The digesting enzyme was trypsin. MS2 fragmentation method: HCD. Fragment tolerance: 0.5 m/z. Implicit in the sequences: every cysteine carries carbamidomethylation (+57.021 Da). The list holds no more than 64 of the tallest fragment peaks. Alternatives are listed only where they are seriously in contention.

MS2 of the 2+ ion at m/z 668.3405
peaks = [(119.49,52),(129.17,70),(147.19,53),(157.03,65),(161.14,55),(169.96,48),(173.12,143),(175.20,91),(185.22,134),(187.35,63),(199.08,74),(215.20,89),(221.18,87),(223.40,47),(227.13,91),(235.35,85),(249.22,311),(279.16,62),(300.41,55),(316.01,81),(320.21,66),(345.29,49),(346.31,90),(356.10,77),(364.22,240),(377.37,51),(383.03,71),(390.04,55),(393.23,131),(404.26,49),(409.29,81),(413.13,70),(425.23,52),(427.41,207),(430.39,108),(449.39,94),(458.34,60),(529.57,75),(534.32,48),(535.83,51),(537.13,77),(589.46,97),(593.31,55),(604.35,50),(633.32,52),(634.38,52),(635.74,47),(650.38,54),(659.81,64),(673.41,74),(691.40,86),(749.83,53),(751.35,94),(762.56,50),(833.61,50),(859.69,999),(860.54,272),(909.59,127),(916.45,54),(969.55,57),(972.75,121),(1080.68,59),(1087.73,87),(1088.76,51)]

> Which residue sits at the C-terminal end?
R, arginine.

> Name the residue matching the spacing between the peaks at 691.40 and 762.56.
gap=71.16; residue=alanine (A); residue mass=71.04

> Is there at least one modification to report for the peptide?
Yes. On the peptide: oxidation on M1.

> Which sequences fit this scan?
- M[Oxidation]TDLPAGNVVFR [near certain, 99%]

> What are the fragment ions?
859.69	y8
249.22	b2
860.54	y8 isotope
364.22	b3
972.75	y9
430.39	y8^2
449.39	a4
175.20	y1
346.31	b3-H2O or y6^2
221.18	a2
1087.73	y10
691.40	y6
634.38	y5
1088.76	y10 isotope
762.56	y7
404.26	y3-NH3

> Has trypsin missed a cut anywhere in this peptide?
There are none.

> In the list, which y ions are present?
y1, y5, y6, y7, y8, y9 and y10.